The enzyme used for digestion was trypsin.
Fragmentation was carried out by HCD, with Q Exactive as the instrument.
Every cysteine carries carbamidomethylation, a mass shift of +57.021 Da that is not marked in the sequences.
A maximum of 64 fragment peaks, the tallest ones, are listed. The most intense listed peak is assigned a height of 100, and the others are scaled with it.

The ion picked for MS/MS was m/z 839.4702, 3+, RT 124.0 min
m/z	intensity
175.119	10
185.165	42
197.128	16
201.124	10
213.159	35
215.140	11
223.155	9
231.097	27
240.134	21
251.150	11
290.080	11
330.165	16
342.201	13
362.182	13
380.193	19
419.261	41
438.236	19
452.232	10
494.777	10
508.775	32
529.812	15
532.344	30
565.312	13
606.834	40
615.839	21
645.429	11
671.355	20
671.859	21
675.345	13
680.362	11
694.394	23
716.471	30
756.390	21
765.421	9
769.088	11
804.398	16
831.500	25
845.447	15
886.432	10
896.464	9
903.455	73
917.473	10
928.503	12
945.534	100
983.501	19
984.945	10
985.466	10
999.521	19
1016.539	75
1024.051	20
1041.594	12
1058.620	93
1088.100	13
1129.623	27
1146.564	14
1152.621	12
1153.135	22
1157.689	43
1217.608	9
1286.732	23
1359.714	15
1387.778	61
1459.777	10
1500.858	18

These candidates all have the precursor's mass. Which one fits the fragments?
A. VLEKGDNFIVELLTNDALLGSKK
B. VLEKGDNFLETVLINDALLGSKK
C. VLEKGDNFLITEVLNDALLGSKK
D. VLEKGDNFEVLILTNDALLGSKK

Option C: VLEKGDNFLITEVLNDALLGSKK.

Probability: 0.99
Fragment ions: {"a2": 185.165, "int. IT-H2O": 197.128, "b2": 213.159, "int. IT": 215.140, "int. TE": 231.097, "int. TEV": 330.165, "b3": 342.201, "y4": 419.261, "b8++": 452.232, "b9++": 508.775, "y10++": 529.812, "y5": 532.344, "b10++": 565.312, "b11-H2O++": 606.834, "b11++": 615.839, "y6": 645.429, "b12-H2O++": 671.355, "b12-H2O++ isotope": 671.859, "b12++": 680.362, "y13++": 694.394, "y7": 716.471, "b7": 756.390, "y8": 831.500, "b8-NH3": 886.432, "b8": 903.455, "y9-NH3": 928.503, "y9": 945.534, "b9-NH3": 999.521, "b9": 1016.539, "y19++": 1024.051, "y10-NH3": 1041.594, "y10": 1058.620, "y20++": 1088.100, "b10": 1129.623, "y21++": 1152.621, "y11": 1157.689, "y12": 1286.732, "b12": 1359.714, "y13": 1387.778, "y14": 1500.858}